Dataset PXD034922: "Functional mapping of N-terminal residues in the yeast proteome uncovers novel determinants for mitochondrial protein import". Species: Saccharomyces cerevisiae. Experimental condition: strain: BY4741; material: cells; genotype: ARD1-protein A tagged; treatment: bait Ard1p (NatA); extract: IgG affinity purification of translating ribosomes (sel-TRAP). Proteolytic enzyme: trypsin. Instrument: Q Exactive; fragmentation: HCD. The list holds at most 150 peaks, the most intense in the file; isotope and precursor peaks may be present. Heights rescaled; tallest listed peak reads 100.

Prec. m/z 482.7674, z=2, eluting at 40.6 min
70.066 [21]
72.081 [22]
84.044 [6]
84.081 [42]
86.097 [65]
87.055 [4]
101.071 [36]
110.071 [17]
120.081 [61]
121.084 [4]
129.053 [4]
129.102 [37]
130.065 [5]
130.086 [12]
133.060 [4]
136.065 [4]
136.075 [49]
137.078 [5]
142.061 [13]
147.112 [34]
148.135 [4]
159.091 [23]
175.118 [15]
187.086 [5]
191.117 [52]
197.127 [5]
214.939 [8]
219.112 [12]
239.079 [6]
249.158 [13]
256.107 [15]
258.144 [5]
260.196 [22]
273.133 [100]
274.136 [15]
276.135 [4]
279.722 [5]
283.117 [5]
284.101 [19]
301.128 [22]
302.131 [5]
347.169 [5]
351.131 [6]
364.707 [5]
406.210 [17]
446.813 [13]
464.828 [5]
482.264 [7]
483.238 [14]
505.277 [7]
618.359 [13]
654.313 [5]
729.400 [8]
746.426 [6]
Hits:
1. AFQLVMQK - firm
Modified residues: none | Intensity explained: 48% | Backbone bonds with an ion: 5 of 7 | Source protein: mRNA 3'-end-processing protein RNA14 (RNA14, P25298) | Location: 142-149
Marked peaks:
- 72.081: V immonium
- 84.044: Q-NH3 immonium
- 84.081: K-NH3 immonium
- 86.097: L/I immonium
- 101.071: Q immonium
- 120.081: F immonium
- 121.084: F immonium iso1
- 129.102: y1-H2O
- 130.086: y1-NH3
- 147.112: y1
- 191.117: a2
- 219.112: b2
- 258.144: y2-NH3
- 347.169: b3
- 406.210: y3
- 505.277: y4
- 618.359: y5
- 729.400: y6-NH3
- 746.426: y6